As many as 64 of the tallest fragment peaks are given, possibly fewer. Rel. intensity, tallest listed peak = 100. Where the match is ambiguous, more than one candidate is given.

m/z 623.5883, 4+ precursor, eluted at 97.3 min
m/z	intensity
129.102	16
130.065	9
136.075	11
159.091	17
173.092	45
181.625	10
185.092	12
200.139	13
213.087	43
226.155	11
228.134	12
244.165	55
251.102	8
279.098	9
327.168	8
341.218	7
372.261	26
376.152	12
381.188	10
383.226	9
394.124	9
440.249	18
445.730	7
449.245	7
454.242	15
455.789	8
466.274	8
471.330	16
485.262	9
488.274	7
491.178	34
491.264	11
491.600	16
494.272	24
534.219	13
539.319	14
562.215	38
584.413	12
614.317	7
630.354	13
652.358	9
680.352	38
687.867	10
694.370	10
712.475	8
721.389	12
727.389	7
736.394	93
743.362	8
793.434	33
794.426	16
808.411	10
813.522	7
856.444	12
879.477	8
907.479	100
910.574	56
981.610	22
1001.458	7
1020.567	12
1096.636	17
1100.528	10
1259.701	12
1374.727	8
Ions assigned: [(907.479, "b8"), (736.394, "y13++"), (910.574, "y8"), (244.165, "y2"), (213.087, "internal PD"), (680.352, "b6"), (562.215, "internal PDYDA"), (491.178, "internal PDYD"), (793.434, "b7"), (372.261, "y3"), (494.272, "b5"), (981.610, "y9"), (440.249, "internal PTQL"), (1096.636, "y10"), (159.091, "immonium W"), (129.102, "y1-H2O"), (491.600, "y13+++ 13C"), (471.330, "y4"), (454.242, "b8++"), (539.319, "internal PTQLV"), (630.354, "y11++"), (200.139, "internal LN-CO"), (584.413, "y5"), (1020.567, "b9"), (376.152, "internal PDY"), (228.134, "internal LN"), (1259.701, "y11"), (185.092, "internal PD-CO"), (226.155, "y2-H2O"), (491.264, "y13+++"), (136.075, "immonium Y"), (381.188, "b4"), (687.867, "y12++"), (652.358, "a6"), (279.098, "internal DY"), (394.124, "internal DYD"), (455.789, "y8++"), (712.475, "y6"), (327.168, "internal PTQ"), (251.102, "internal DY-CO"), (1374.727, "y12"), (466.274, "a5"), (445.730, "b8-NH3++"), (727.389, "y13-H2O++"), (813.522, "y7"), (341.218, "internal LNI")]
Top hit: VSHGLWLNIPDYDAPTQLVKPK
Match confidence: secure
Elemental formula: C116H179N29O32
Monoisotopic mass: 2490.3271 Da
Mass error: -1.2 ppm
Cleavages seen: 17 of 21
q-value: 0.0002
Measured neutral mass: 2490.324 Da
Specificity: one end was not made by the enzyme
Order not shown by the fragments: V1-G4, P21-K22

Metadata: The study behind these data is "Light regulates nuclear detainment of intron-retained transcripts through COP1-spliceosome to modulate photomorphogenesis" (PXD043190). The sample derives from Arabidopsis thaliana. Sample conditions: genotype: DCS2 overexpression (YFP tag); treatment: immunoprecipitation bait DCS2 (YFP tag). Protease used: trypsin. Measured on Orbitrap Fusion (HCD).